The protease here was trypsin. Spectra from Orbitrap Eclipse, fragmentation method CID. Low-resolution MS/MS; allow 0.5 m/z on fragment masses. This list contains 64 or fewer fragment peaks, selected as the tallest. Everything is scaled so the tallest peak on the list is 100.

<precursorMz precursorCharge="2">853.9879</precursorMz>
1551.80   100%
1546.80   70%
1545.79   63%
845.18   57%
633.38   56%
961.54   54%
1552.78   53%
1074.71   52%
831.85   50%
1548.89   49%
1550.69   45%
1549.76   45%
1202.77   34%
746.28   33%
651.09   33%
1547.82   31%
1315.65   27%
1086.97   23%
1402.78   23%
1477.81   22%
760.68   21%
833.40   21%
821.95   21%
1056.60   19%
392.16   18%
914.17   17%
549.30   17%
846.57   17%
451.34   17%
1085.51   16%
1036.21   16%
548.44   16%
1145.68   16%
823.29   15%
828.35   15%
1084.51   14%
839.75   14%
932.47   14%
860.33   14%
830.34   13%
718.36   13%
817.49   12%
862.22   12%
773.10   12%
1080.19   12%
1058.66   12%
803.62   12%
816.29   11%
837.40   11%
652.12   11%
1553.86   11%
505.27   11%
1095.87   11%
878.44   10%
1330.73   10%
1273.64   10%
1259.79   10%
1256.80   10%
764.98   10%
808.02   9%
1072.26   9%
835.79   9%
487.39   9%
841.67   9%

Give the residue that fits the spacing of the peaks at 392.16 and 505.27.
The gap comes to 113.11. The residue that fits is leucine or isoleucine (L/I), residue mass 113.08.

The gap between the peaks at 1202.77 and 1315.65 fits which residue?
The residue matching the gap of 112.88 is leucine or isoleucine (L/I), residue mass 113.08.

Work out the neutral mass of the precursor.
First m/z − 1.00728, then × 2: 1705.961 Da.

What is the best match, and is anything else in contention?
1. (tmtpro)-SLQITNIANATTR | 0.99

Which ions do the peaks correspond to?
y(7) = 746.28; y(8) = 860.33; y(9) = 961.54; y(11) = 1202.77; y(12) = 1315.65; b(1) = 392.16; b(2) = 505.27; b(8) = 1145.68; b(9) = 1259.79; b(10) = 1330.73; b(2)-H2O = 487.39; b(5)-NH3 = 830.34; a(4) = 718.36; y(6) or b(3) = 633.38; b(7)-H2O or y(10)-H2O = 1056.60; y(10) or b(7) = 1074.71; prec-H2O++ = 845.18